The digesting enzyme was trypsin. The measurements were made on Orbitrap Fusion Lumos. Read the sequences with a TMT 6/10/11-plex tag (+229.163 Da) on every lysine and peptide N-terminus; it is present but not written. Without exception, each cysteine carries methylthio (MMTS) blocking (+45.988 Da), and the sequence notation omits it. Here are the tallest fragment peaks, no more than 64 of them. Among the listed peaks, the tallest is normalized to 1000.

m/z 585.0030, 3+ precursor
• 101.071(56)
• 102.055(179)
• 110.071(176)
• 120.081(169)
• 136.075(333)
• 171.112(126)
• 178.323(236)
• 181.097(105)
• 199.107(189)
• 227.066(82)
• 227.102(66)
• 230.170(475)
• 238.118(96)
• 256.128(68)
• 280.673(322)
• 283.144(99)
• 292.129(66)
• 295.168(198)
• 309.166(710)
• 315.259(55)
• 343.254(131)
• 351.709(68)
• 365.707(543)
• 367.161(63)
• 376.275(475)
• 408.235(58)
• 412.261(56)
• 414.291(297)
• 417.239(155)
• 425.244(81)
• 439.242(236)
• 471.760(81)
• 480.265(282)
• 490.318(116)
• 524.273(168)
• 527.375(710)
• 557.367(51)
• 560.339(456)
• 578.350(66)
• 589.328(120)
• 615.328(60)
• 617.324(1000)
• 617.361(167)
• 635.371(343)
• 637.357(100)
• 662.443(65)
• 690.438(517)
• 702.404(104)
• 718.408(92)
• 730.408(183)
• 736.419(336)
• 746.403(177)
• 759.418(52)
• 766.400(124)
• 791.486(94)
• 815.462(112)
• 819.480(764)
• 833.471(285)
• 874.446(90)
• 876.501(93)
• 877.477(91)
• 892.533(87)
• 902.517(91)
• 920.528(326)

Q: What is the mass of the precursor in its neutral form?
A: Mass (neutral) 1751.987 Da, computed as (m/z − 1.00728) × 3.

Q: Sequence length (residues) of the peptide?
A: The peptide is 11 residues long.

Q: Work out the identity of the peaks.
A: 376.28 y1 +K, 578.35 y2 +W[+15.9949], 635.37 y3 +G, 736.42 y4 +T, 833.47 y5 +P, 417.24 y5++, 343.25 b1 +I, 414.29 b2 +A, 527.38 b3 +L, 690.44 b4 +Y, 819.48 b5 +E, 920.53 b6 +T, 560.34 y2-H2O, 617.36 y3-H2O, 718.41 y4-H2O, 815.46 y5-H2O, 408.24 y5-H2O++, 902.52 b6-H2O, 315.26 a1, 662.44 a4, 791.49 a5, 892.53 a6, 238.12 int(PTG-H2O), 256.13 int(PTG), 102.06 imm E, 136.08 imm Y, 230.17 intact tag

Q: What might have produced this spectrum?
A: IALYETPTGW[+15.9949]K, probability 90%